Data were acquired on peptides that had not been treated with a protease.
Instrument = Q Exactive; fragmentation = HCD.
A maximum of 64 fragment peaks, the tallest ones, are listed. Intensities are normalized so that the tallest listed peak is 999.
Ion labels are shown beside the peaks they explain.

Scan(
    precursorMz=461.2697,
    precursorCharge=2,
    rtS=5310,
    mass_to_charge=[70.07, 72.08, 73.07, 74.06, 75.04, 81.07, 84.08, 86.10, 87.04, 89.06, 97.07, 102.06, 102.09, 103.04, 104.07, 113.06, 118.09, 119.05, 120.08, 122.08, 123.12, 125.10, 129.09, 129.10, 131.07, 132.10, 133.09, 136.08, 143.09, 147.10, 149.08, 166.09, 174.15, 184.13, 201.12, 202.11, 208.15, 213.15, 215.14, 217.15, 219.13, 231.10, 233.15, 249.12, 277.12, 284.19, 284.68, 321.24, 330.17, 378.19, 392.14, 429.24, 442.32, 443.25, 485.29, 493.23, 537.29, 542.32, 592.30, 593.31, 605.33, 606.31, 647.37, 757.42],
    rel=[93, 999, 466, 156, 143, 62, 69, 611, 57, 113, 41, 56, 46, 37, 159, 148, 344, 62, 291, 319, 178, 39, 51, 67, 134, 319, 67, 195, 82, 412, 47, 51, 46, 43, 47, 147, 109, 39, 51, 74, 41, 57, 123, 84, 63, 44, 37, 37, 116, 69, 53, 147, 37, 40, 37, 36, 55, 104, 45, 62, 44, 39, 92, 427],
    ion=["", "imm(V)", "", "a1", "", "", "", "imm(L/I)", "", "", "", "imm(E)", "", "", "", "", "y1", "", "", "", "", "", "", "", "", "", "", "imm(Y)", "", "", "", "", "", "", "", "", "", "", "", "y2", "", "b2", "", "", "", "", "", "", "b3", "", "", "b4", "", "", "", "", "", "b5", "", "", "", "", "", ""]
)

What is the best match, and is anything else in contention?
1. TEVVIYVV - high, 99%

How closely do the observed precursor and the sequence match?
The calculated m/z is 461.2682, so the error is +3.2 ppm.

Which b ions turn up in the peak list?
b2, b3, b4 and b5.

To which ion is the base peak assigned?
Peak m/z 72.08 -> imm(V): the immonium ion of valine.

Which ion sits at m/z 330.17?
m/z 330.17 is labelled b3, which refers to the first 3 residues (TEV), charge 1+.